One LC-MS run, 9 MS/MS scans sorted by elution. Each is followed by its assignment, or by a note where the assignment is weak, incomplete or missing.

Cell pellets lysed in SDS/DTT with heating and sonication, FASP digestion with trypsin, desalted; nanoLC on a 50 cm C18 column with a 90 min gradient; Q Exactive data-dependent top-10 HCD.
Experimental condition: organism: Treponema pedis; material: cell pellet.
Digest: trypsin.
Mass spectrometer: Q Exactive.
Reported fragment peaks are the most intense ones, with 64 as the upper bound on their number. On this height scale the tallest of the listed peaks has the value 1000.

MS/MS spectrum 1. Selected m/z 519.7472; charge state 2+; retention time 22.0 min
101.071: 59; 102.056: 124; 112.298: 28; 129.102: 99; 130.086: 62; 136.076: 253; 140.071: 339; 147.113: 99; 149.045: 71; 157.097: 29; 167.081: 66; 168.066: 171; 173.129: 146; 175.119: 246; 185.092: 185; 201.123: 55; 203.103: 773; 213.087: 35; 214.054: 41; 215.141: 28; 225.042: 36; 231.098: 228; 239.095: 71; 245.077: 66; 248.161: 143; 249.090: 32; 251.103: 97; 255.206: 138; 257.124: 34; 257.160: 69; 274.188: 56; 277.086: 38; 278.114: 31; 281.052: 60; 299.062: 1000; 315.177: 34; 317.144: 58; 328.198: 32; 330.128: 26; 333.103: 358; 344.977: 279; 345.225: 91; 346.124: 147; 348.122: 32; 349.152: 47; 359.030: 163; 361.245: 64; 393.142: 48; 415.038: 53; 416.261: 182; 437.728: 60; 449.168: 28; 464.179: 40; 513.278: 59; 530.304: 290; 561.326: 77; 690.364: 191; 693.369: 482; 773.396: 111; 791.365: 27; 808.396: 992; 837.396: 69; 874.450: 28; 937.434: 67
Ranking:
#1 TEDYNAAVR (prob. 99%)
Chemical formula: C43H67N13O17; Calculated mass: 1037.4778 Da; Error: +2.0 ppm; Matched intensity: 48%; Backbone bonds with an ion: 8 of 8; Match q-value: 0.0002; From protein: Treponemal membrane protein (TPE_0311, S5ZJS7); Position in protein: 227-235; Observed mass: 1037.480 Da
Annotation: 102.056 E immonium, 136.076 Y immonium, 175.119 y1, 203.103 a2, 213.087 b2-H2O, 231.098 b2, 245.077 int. ED, 257.124 int. NAA, 257.160 y2-NH3, 274.188 y2, 278.114 int. YN, 328.198 y3-NH3, 345.225 y3, 346.124 b3, 349.152 int. YNA, 393.142 int. DYN, 416.261 y4, 464.179 int. DYNA, 513.278 y5-NH3, 530.304 y5, 693.369 y6, 791.365 y7-NH3, 808.396 y7, 937.434 y8

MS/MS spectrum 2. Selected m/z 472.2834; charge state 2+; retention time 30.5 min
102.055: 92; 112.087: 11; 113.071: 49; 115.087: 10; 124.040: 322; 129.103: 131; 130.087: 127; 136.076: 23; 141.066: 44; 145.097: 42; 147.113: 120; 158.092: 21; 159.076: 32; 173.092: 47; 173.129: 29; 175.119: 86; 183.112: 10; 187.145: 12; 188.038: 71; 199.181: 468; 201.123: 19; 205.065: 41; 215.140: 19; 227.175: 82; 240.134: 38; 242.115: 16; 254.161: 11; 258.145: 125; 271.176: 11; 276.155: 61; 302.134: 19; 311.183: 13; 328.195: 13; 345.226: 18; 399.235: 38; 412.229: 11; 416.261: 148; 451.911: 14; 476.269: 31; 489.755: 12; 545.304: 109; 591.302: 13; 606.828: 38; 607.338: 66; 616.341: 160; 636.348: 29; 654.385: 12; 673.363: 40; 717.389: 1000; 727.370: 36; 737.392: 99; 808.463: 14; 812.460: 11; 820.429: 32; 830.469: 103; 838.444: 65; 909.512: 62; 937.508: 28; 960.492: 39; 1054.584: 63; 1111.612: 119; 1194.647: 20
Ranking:
#1 IITAEAGIR (prob. 99%)
Chemical formula: C41H74N12O13; Calculated mass: 942.5498 Da; Error: +2.6 ppm; Matched intensity: 54%; Backbone bonds with an ion: 7 of 8; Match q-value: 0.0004; From protein: Transketolase (tkt, S6A4J8); Position in protein: 642-650; Observed mass: 942.552 Da
Annotation: 102.055 E immonium, 112.087 R-NH3 immonium, 145.097 int. TA-CO, 158.092 y1-NH3, 173.092 int. TA, 175.119 y1, 187.145 int. IT-CO, 199.181 a2, 215.140 int. IT, 227.175 b2, 271.176 y2-NH3, 302.134 int. TAE, 328.195 y3-NH3, 345.226 y3, 399.235 y4-NH3, 416.261 y4, 545.304 y5, 616.341 y6, 717.389 y7, 812.460 y8-H2O, 830.469 y8
Further peaks fit a co-eluting peptide: GM[+15.9949]TGPRPLDTVEK, 3+, precursor 472.91. Ions: 147.113 y1, 205.065 b2, 276.155 y2, 476.269 y4, 591.302 y5, 1054.584 y9, 1111.612 y10

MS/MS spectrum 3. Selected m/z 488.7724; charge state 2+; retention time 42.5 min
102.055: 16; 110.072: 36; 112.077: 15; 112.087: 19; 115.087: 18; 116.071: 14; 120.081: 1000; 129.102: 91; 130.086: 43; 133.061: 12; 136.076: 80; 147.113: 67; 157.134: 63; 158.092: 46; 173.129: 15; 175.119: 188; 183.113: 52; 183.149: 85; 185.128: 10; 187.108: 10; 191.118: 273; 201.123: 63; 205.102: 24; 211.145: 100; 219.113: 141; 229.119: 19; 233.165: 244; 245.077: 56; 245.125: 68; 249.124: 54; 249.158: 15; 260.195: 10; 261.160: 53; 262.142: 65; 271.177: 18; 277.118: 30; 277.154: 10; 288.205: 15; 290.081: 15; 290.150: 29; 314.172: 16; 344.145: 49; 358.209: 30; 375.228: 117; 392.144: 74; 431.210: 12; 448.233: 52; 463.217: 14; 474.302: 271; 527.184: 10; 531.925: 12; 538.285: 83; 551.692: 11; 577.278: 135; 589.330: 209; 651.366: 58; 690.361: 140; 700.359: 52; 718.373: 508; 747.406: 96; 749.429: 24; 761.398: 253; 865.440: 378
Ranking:
#1 IDPLYLDK (prob. 90%)
Chemical formula: C46H73N9O14; Calculated mass: 975.5277 Da; Error: +2.6 ppm; Matched intensity: 12%; Backbone bonds with an ion: 6 of 7; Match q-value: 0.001; Observed mass: 975.530 Da
Annotation: 129.102 y1-H2O, 130.086 y1-NH3, 136.076 Y immonium, 147.113 y1, 201.123 a2, 229.119 b2, 262.142 y2, 375.228 y3, 538.285 y4, 651.366 y5

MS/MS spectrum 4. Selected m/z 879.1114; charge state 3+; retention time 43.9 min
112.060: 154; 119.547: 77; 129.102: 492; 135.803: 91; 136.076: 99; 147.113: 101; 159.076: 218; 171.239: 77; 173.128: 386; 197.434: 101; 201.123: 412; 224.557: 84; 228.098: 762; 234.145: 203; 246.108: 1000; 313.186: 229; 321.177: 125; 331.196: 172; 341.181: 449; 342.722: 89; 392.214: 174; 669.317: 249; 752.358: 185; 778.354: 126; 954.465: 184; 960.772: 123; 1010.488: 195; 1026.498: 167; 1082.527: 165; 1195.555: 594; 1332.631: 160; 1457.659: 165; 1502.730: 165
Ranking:
#1 TGSIINM[+15.9949]TSIVGLHGQGGQVNYASSK (prob. 90%)
Chemical formula: C111H183N33O39S; Calculated mass: 2634.3072 Da; Error: +2.0 ppm; Matched intensity: 67%; Backbone bonds with an ion: 11 of 25; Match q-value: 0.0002; From protein: 3-oxoacyl-[acyl-carrier-protein] reductase (TPE_2030, S6A8V8); Position in protein: 134-159; Observed mass: 2634.312 Da
Annotation: 129.102 y1-H2O, 136.076 Y immonium, 147.113 y1, 159.076 b2, 173.128 int. SI-CO, 201.123 int. SI, 228.098 b3-H2O, 234.145 y2, 246.108 b3, 321.177 y3, 341.181 b4-H2O, 392.214 y4, 669.317 y6, 1010.488 y10, 1082.527 y21++, 1332.631 y13, 1502.730 y15

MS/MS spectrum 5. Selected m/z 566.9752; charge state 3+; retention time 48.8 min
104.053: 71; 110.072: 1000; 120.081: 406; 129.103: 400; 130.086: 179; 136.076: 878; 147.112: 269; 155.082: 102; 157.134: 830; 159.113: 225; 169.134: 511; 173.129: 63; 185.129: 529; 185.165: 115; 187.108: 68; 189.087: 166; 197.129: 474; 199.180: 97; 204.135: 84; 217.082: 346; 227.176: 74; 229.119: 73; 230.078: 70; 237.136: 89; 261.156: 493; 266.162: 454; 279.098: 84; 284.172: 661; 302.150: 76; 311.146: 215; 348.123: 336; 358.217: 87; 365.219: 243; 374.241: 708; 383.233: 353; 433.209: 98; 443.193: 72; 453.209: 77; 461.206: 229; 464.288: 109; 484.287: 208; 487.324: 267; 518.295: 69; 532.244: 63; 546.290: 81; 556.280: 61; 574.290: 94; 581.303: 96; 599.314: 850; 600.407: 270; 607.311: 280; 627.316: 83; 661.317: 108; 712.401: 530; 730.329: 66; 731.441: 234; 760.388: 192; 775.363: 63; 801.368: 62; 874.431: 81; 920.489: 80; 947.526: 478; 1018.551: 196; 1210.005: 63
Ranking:
#1 VPVSVYDNLIDTVHK (prob. 99%)
Chemical formula: C77H123N19O24; Calculated mass: 1697.8988 Da; Error: +2.9 ppm; Matched intensity: 57%; Backbone bonds with an ion: 9 of 14; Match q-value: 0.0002; From protein: Oligopeptidase F (pepF, S5ZZB5); Position in protein: 273-287; Observed mass: 1697.904 Da
Annotation: 110.072 H immonium, 129.103 y1-H2O, 130.086 y1-NH3, 136.076 Y immonium, 147.112 y1, 159.113 int. VS-CO, 169.134 a2, 187.108 int. VS, 189.087 int. DT-CO, 197.129 b2, 199.180 int. LI-CO, 217.082 int. DT, 227.176 int. LI, 229.119 int. ID, 230.078 int. DN, 237.136 int. VH, 266.162 y2-H2O, 279.098 int. YD, 284.172 y2, 365.219 b4-H2O, 383.233 b4, 453.209 int. DTVH, 464.288 b5-H2O, 484.287 y4, 546.290 int. PVSVY, 581.303 y5-H2O, 599.314 y5, 661.317 int. PVSVYD, 712.401 y6, 760.388 b7, 874.431 b8
Further peaks fit a co-eluting peptide: LASEMLILGGK, 2+, precursor 566.33. Ions: 185.129 b2, 204.135 y2, 261.156 y3, 374.241 y4, 487.324 y5, 532.244 b5, 600.407 y6, 947.526 y9

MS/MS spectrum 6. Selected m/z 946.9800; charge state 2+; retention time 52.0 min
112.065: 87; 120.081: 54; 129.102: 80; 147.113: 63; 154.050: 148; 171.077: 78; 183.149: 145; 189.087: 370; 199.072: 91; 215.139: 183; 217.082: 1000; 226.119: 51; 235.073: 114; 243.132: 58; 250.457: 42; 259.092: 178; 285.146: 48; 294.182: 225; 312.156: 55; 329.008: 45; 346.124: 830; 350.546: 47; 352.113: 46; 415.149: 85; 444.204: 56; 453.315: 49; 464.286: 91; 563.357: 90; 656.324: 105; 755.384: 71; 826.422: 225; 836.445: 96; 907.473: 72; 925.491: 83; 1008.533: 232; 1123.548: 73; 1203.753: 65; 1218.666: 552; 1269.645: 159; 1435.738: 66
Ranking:
#1 SEEISEPITAGSEVAVFK (prob. 99%)
Chemical formula: C83H133N19O31; Calculated mass: 1891.9415 Da; Error: +2.1 ppm; Matched intensity: 69%; Backbone bonds with an ion: 10 of 17; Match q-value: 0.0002; From protein: Lipoprotein (TPE_2011, S5ZVZ0); Position in protein: 423-440; Observed mass: 1891.945 Da
Annotation: 120.081 F immonium, 129.102 y1-H2O, 147.113 y1, 189.087 a2, 199.072 b2-H2O, 215.139 int. IT, 217.082 b2, 243.132 int. EI, 259.092 int. EE, 294.182 y2, 346.124 b3, 464.286 y4, 563.357 y5, 836.445 y8, 907.473 y9, 1008.533 y10, 1218.666 y12

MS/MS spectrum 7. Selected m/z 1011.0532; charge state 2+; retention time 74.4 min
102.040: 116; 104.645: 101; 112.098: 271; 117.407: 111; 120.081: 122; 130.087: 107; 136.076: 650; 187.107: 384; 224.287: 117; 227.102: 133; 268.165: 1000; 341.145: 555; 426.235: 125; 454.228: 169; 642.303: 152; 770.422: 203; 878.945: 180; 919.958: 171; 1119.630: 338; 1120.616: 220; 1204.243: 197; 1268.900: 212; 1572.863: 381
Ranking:
#1 VSVYPENIAGFAALTDIIK (prob. 60%)
Observed mass: 2020.092 Da
Annotation: 120.081 F immonium, 130.087 y1-NH3, 136.076 Y immonium, 187.107 b2, 227.102 int. PE, 268.165 b3-H2O, 341.145 int. PEN, 454.228 int. PENI, 1119.630 y11, 1572.863 y15

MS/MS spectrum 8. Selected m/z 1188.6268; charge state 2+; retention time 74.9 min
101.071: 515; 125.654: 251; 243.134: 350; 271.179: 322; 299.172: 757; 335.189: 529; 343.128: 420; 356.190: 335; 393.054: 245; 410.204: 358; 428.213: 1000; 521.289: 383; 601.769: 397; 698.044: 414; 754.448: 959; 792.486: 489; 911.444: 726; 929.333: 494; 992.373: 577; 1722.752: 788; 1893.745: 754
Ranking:
#1 IEQGIINALNQLSAFENSVSTK (prob. 60%)
Observed mass: 2375.239 Da
Annotation: 101.071 Q immonium, 243.134 b2, 299.172 int. QGI, 335.189 y3, 356.190 int. LNQ, 410.204 b4-H2O, 428.213 b4, 521.289 y5, 911.444 y8

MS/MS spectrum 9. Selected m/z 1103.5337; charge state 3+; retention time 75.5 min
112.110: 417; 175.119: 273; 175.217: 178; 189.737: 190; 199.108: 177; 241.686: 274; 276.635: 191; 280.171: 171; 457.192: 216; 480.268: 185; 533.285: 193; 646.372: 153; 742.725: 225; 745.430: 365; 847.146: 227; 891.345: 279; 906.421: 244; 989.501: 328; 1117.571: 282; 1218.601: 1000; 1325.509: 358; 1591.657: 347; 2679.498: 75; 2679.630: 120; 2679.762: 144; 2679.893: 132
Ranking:
#1 AGLQSGDYITEIDGTPTEEITQEDVLNMLR (prob. 60%)
Observed mass: 3307.579 Da
Annotation: 175.119 y1, 457.192 int. PTEE, 533.285 y4, 646.372 y5, 745.430 y6, 989.501 y8, 1117.571 y9, 1218.601 y10